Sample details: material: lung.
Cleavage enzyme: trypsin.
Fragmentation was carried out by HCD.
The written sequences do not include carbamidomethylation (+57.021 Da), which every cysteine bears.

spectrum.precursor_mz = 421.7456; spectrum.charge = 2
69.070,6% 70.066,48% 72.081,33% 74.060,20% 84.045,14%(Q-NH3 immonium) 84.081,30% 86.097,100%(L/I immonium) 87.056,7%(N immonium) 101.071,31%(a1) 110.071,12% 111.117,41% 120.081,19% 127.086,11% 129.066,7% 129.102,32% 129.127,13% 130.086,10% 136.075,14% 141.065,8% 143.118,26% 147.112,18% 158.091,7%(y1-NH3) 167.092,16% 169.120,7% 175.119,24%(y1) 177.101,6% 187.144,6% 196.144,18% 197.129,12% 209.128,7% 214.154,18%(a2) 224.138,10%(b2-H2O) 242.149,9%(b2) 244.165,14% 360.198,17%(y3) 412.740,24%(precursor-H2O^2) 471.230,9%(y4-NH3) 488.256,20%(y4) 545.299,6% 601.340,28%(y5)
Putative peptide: QLLQANR
Est. probability: 95%
Precursor mass error: -0.4 ppm
Bonds covered: 4 of 6
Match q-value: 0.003
Specificity: one end was not made by the enzyme
Stretches of unproven order: Q1-L2, A5-N6